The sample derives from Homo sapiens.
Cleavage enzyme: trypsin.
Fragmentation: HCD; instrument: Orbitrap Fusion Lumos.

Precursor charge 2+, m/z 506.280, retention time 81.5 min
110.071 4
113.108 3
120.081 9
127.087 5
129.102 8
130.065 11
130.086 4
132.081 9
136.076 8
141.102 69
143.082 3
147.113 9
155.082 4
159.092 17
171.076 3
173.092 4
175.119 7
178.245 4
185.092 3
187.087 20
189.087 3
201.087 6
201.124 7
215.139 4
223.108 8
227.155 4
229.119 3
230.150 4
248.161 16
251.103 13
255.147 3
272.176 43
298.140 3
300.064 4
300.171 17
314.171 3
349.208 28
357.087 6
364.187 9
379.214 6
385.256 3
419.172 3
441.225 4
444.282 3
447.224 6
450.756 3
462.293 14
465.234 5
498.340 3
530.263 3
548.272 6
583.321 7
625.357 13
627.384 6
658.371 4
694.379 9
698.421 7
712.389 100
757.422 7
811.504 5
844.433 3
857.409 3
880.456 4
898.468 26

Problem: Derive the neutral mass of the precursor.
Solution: 1010.545 Da. Working: subtract the proton mass 1.00728 from the m/z, then multiply by 2.

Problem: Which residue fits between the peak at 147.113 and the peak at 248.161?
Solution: Between the peaks lies a gap of 101.048, matching threonine (T), for which the residue mass is 101.048.

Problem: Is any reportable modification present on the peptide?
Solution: None.

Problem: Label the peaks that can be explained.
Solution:
y1-18 129.102
y1-17 130.086
imm(Y) 136.076
y1 147.113
imm(W) 159.092
internal-LT 215.139
internal-SY-28 223.108
y2-18 230.150
y2 248.161
internal-SY 251.103
a2 272.176
b2 300.171
y3 349.208
internal-SYL 364.187
y7-17^2 441.225
y4-18 444.282
y4 462.293
internal-SYLT 465.234
y5 625.357
y6-18 694.379
y6 712.389
y7-18 880.456
y7 898.468

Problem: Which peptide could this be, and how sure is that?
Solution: LWSYLTTK
Estimated confidence: 99%